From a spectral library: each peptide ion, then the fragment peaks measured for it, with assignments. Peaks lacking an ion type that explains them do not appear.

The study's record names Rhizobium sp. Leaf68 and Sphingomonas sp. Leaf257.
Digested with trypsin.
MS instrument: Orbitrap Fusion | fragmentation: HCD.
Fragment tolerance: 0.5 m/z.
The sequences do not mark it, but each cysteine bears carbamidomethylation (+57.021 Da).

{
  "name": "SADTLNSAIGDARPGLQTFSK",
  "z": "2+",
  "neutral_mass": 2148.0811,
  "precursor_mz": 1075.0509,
  "moz": [129.05, 158.94, 375.10, 482.23, 585.14, 592.32, 610.48, 723.41, 743.28, 760.27, 761.23, 831.63, 877.46, 888.08, 938.76, 1104.60],
  "int": [36.6, 26.4, 38.0, 53.2, 25.4, 25.5, 67.6, 38.3, 34.5, 75.7, 42.9, 65.3, 65.5, 77.4, 100.0, 91.2],
  "assignment": ["y1-H2O", "b2", "b4", "y4", "b6-NH3", "y5-H2O", "y11(2+) or y5", "y6", "b8-NH3", "b8", "b8 iso1", "y16(2+)", "y8", "y17(2+)", "y18(2+)", "y10"]
}
Estimated probability: 99%